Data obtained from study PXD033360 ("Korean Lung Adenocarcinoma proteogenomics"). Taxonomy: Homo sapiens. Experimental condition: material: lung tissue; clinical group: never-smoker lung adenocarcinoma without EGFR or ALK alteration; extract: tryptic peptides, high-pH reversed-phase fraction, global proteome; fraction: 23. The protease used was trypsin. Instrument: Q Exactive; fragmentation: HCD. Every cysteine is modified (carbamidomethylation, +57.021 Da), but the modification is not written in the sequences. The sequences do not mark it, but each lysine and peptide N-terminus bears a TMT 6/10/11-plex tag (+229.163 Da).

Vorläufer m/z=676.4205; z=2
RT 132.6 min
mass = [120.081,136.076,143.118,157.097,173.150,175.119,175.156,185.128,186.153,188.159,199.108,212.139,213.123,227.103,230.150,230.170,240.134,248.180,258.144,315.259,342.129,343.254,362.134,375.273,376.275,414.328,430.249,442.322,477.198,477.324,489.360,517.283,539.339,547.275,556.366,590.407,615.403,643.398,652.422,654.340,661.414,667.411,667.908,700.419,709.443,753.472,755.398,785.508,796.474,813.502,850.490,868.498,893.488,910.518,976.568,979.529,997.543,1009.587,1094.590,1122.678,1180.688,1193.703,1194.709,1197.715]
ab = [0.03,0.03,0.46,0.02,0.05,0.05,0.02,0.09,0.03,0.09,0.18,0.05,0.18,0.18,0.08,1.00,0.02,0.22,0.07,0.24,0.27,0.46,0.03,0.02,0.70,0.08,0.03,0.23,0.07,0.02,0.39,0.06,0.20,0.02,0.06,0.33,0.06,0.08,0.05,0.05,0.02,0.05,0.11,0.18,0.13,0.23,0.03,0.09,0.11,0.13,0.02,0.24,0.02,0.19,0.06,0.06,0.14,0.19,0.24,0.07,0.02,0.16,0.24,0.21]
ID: LVNSGIYK
Certainty: 99%
PTMs: only the fixed ones
Precursor error: -0.9 ppm
Cleavages seen: 7 of 7
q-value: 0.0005
Observed mass: 1350.826 Da
Peak annotations: 230.170 (cleaved tag), 376.275 (y1), 343.254 (b1), 315.259 (a1), 442.322 (b2), 539.339 (y2), 910.518 (y6), 1009.587 (y7), 700.419 (b5), 709.443 (y4), 813.502 (b6), 796.474 (y5), 667.908 (precursor-NH3²⁺), 785.508 (a6), 643.398 (b4), 414.328 (a2), 258.144 (int(SGI)), 556.366 (b3), 976.568 (b7), 615.403 (a4), 652.422 (y3), 667.411 (precursor-H2O²⁺), 136.076 (immonium Y), 240.134 (int(SGI-H2O)), 893.488 (y6-NH3)